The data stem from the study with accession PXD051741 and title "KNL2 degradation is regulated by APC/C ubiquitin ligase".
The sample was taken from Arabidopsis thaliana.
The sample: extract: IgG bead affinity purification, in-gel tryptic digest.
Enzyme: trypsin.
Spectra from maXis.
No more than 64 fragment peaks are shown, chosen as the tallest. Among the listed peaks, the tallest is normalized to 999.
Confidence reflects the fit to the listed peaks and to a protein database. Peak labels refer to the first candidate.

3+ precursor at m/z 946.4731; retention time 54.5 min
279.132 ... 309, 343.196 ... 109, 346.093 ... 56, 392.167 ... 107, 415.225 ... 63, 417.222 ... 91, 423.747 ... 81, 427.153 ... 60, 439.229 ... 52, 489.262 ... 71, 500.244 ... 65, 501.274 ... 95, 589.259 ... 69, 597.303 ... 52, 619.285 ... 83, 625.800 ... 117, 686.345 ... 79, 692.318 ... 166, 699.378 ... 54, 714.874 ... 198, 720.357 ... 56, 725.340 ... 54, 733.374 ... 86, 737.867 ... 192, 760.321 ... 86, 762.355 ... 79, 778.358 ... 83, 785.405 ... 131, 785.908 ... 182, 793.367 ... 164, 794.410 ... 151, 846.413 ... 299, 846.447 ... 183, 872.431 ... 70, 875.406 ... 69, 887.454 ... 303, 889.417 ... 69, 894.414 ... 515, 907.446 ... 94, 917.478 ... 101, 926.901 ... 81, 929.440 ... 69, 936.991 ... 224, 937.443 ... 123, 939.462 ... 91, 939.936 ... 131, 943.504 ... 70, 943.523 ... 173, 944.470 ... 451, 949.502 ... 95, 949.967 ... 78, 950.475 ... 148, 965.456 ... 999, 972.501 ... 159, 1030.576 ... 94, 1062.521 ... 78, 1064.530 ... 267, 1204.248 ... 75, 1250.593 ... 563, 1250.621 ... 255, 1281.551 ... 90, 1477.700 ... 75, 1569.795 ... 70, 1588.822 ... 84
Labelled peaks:
ion	m/z
y6	692.318
y7 +T	793.367
y8 +T	894.414
y9 +A	965.456
y10 +V	1064.530
y11 +W	1250.593
y11++	625.800
b6	733.374
b7 +L	846.447
b8 +A	917.478
b9 +L	1030.576
b13++	737.867
b14++ +I	794.410
b15++ +W	887.454
b16++ +V	936.991
b17++ +A	972.501
b14-H2O	1569.795
b14-H2O++	785.405
b14-NH3++	785.908
Best candidate: EHPIQQLALQDNSIWVATTDSSVER, probability 90%
Modified residues: none
Elemental formula: C122H193N35O43
Theoretical neutral mass: 2836.3992 Da
Error: -0.6 ppm
Explained intensity: 49%
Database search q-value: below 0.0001
Measured neutral mass: 2836.397 Da